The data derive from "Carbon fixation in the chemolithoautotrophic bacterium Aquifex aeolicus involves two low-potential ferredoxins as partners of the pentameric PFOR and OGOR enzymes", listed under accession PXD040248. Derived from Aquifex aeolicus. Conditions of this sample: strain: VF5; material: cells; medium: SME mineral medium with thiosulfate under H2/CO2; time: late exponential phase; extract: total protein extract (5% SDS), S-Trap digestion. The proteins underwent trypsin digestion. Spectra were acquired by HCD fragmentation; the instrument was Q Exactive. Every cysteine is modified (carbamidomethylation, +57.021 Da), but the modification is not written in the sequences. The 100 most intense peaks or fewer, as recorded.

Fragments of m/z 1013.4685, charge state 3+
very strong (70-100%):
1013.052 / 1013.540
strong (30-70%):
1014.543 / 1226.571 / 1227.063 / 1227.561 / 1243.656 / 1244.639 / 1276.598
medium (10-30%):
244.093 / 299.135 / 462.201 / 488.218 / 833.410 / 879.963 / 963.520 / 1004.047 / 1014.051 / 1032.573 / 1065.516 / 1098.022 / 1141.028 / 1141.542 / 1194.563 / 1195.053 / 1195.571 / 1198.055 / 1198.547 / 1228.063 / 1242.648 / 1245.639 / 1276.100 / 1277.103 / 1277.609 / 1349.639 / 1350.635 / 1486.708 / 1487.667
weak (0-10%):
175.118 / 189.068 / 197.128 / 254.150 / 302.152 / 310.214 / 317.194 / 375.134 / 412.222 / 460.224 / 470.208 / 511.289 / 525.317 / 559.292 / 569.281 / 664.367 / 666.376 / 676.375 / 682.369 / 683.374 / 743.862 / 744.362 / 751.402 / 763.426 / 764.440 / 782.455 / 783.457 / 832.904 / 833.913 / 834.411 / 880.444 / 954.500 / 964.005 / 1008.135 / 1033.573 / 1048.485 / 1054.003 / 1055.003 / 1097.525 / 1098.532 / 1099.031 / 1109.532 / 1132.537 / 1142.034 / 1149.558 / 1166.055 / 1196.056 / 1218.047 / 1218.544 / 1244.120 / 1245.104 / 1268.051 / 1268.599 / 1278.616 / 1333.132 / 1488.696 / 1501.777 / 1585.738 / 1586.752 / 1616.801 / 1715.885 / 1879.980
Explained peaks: y1 = 175.118, y3 = 317.194, y6 = 676.375, y10 = 1149.558, y12 = 1349.639, y13 = 1486.708, y13²⁺ = 743.862, y14 = 1585.738, y19²⁺ = 1054.003, y20²⁺ = 1097.525, y21²⁺ = 1141.028, y22²⁺ = 1198.055, y23²⁺ = 1226.571, y24²⁺ = 1276.100, b3 = 244.093, b4 = 375.134, b5 = 488.218, y10-NH3 = 1132.537, y20-CH4SO²⁺ = 1065.516, y22-CH4SO²⁺ = 1166.055, y23-CH4SO²⁺ = 1194.563, y23-NH3²⁺ = 1218.047, b5-H2O = 470.208, b6-H2O = 569.281, a5 = 460.224, GML internal = 302.152, y13²⁺ isotope = 744.362, y20²⁺ isotope = 1098.022, y20²⁺ 2nd isotope = 1098.532, y20²⁺ 3rd isotope = 1099.031, y22²⁺ isotope = 1198.547, y23-NH3²⁺ isotope = 1218.544, y23²⁺ isotope = 1227.063, y23²⁺ 2nd isotope = 1227.561, y23²⁺ 3rd isotope = 1228.063, y24²⁺ isotope = 1276.598, y24²⁺ 2nd isotope = 1277.103, y24²⁺ 3rd isotope = 1277.609, y12 isotope = 1350.635, y14 isotope = 1586.752
Proposed peptides:
* GEGMLVGNSSGGM[+15.9949]FLVHAETEENPYVAAR, 99%
Formula: C129H200N36O45S2; Calculated mass: 3037.3910 Da; Precursor mass error: -2.4 ppm; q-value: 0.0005; Taxon: Aquifex aeolicus; Neutral mass: 3037.384 Da